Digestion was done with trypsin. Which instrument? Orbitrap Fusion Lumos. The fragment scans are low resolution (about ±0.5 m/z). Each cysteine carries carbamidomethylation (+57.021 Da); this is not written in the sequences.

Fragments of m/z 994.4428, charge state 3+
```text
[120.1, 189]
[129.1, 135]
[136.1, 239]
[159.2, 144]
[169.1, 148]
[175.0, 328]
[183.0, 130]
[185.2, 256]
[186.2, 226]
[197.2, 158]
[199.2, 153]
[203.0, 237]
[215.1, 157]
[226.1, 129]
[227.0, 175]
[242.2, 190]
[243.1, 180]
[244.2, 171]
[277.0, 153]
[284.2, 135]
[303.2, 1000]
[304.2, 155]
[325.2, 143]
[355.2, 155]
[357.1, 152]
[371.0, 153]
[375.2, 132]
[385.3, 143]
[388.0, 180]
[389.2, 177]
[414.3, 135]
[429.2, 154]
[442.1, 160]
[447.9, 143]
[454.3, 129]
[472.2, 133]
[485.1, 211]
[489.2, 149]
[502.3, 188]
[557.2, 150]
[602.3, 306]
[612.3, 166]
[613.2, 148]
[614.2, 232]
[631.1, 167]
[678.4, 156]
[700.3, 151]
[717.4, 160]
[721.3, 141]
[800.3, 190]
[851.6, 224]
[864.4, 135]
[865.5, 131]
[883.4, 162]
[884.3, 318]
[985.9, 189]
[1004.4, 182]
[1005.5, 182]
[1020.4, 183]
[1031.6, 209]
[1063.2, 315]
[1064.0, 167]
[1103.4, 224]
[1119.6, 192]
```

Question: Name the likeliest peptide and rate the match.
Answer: DSGQNELIDEDTRDMLEGVM(ox)DIADQR
Confidence: 0.85
Not ruled out: DSGQNELIDEDTRDM(ox)LEGVMDIADQR (0.15)
Positional isomers that this scan does not fully resolve.

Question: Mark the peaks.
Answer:
303.2 → y2
489.2 → y4
602.3 → y5
717.4 → y6
864.4 → y7
1020.4 → y9
883.4 → y15^2+
1063.2 → y18^2+
1119.6 → y19^2+
203.0 → b2
388.0 → b4
631.1 → b6
472.2 → y4-17
700.3 → y6-17
485.1 → b5-17
614.2 → b6-17
175.0 → y1 or a2

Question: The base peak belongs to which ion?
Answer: The ion observed at m/z 303.2 is y2. It represents the last 2 residues (QR), charge 1+.

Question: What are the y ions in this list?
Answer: y2, y4, y5, y6, y7, y9, y15, y18 and y19.